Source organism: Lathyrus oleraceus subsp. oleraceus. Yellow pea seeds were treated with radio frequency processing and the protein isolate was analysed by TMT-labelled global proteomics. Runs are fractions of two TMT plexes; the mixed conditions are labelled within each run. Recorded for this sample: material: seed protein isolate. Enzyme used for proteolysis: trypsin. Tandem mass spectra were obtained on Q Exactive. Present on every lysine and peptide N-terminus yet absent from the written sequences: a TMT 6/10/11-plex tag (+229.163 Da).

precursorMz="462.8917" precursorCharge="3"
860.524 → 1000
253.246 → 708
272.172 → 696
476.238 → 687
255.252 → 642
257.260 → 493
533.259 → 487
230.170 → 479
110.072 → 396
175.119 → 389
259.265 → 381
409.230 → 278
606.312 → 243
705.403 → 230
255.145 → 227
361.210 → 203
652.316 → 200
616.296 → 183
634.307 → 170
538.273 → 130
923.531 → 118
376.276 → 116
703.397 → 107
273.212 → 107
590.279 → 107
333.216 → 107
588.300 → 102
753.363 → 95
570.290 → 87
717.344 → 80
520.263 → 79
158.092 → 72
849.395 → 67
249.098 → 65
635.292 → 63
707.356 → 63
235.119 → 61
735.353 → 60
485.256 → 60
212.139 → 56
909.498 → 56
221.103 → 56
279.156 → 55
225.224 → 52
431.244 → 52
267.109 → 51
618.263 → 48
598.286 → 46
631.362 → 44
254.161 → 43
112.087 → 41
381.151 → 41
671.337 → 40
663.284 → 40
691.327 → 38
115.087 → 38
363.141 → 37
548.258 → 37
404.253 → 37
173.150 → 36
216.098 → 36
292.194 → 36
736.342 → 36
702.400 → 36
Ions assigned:
* 175.119 = y1 +R
* 272.172 = y2 +P
* 409.230 = y3 +H
* 538.273 = y4 +E
* 652.316 = y5 +N
* 753.363 = y6 +T
* 361.210 = b1 +M
* 476.238 = b2 +D
* 533.259 = b3 +G
* 634.307 = b4 +T
* 735.353 = b5 +T
* 849.395 = b6 +N
* 158.092 = y1-NH3
* 254.161 = y2-H2O
* 255.145 = y2-NH3
* 520.263 = y4-H2O
* 635.292 = y5-NH3
* 736.342 = y6-NH3
* 616.296 = b4-H2O
* 717.344 = b5-H2O
* 333.216 = a1
* 606.312 = a4
* 707.356 = a5
* 216.098 = int TN
* 235.119 = int HP
* 249.098 = int EH-H2O
* 267.109 = int EH
* 363.141 = int NEH-H2O
* 381.151 = int NEH
* 110.072 = imm. H
* 112.087 = imm. R-NH3
* 230.170 = cleaved tag
Suggested sequence: MDGTTNEHPR
How sure: confident, 99%
Elemental formula: C53[13C]4H92N17[15N]O20S | Calculated monoisotopic mass: 1385.6561 Da | Mass error: -2.0 ppm | Explained intensity: 54% | Order taken from the database: none